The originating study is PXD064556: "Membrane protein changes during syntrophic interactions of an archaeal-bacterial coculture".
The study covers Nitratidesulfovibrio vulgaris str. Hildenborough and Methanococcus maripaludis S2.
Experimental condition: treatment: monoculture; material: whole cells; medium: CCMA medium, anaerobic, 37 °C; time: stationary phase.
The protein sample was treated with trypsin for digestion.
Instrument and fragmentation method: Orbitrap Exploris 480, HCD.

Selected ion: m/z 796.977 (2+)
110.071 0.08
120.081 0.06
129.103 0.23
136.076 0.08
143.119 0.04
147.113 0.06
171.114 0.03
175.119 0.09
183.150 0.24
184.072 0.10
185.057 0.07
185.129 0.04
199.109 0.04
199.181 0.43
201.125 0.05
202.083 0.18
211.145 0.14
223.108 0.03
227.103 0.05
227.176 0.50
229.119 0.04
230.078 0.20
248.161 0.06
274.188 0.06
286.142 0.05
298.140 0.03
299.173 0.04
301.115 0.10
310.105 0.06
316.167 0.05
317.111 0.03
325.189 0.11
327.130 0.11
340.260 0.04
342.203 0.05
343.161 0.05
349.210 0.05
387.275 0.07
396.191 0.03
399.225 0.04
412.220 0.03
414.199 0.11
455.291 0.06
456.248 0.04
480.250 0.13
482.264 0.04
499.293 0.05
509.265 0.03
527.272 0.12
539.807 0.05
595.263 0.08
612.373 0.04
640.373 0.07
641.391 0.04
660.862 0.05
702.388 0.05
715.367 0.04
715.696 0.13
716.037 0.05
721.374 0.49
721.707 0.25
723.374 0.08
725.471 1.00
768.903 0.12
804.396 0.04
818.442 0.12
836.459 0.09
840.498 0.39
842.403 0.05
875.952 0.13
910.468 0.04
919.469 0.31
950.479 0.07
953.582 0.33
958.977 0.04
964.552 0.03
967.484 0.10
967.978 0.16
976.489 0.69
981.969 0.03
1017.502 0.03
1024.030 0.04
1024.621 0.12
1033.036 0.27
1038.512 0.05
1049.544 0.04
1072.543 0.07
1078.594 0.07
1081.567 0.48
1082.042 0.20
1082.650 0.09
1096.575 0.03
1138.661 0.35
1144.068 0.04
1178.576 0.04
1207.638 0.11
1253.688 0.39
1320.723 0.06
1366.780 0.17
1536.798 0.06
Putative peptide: LLLDGGAIDPQLIVR - 0.99
Mods: none
Cleavages seen: 10 of 14
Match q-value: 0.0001
Source protein: Elongation factor 1-alpha (tuf, Q6LXI1)
Protein positions: 27-41
Protein's organism: Methanococcus maripaludis
Precursor neutral mass: 1591.939 Da
Assigned peaks:
725.471 y6
227.176 b2
199.181 a2
840.498 y7
1253.688 y12
1138.661 y11
953.582 y8
230.078 internal DGG
1366.780 y13
1024.621 y9
301.115 internal DGGA
175.119 y1
387.275 y3
640.373 b7
274.188 y2
455.291 b4
342.203 internal LLD
286.142 internal LDG
343.161 internal LDGG
340.260 b3
399.225 internal LLDG
612.373 a7
299.173 internal GGAI